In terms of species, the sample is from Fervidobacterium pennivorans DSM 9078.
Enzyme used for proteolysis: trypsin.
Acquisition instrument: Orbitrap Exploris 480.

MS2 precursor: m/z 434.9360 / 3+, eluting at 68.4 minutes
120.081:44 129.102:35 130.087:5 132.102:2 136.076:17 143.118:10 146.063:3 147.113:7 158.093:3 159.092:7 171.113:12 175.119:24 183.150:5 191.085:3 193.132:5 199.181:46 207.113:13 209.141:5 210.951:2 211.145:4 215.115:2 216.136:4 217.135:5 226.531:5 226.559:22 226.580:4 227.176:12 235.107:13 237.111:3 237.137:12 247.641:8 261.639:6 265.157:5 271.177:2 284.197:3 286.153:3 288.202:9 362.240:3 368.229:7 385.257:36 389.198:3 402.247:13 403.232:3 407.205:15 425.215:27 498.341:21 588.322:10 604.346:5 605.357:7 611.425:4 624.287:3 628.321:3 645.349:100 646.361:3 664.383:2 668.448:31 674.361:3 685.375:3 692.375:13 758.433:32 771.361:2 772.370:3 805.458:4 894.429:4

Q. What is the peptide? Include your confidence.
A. HVSTPLGILPLR
How sure: very strong, 99%

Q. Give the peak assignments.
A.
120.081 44 ?
129.102 35 ?
130.087 5 ?
132.102 2 ?
136.076 17 ?
143.118 10 ?
146.063 3 ?
147.113 7 ?
158.093 3 y1-NH3
159.092 7 ?
171.113 12 ?
175.119 24 y1
183.150 5 ?
191.085 3 ?
193.132 5 y3++
199.181 46 ?
207.113 13 ?
209.141 5 a2
210.951 2 ?
211.145 4 ?
215.115 2 ?
216.136 4 ?
217.135 5 ?
226.531 5 ?
226.559 22 ?
226.580 4 ?
227.176 12 ?
235.107 13 ?
237.111 3 ?
237.137 12 b2
247.641 8 ?
261.639 6 b5++
265.157 5 ?
271.177 2 y2-NH3
284.197 3 internal-LGI
286.153 3 ?
288.202 9 y2
362.240 3 ?
368.229 7 y3-NH3
385.257 36 y3
389.198 3 ?
402.247 13 ?
403.232 3 b8++
407.205 15 b4-H2O
425.215 27 b4
498.341 21 y4
588.322 10 ?
604.346 5 ?
605.357 7 ?
611.425 4 y5
624.287 3 ?
628.321 3 ?
645.349 100 ?
646.361 3 ?
664.383 2 a7
668.448 31 y6
674.361 3 b7-H2O
685.375 3 ?
692.375 13 b7
758.433 32 ?
771.361 2 ?
772.370 3 ?
805.458 4 b8
894.429 4 ?

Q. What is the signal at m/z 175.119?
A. m/z 175.119 is labelled y1, which refers to the last residue (R), charge 1+.

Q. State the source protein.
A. DNA-directed RNA polymerase specialized sigma subunit, sigma24 (Ferpe_1563, H9UDN7), residues 222 to 233.

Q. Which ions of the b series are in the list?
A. b2, b4, b5, b7 and b8.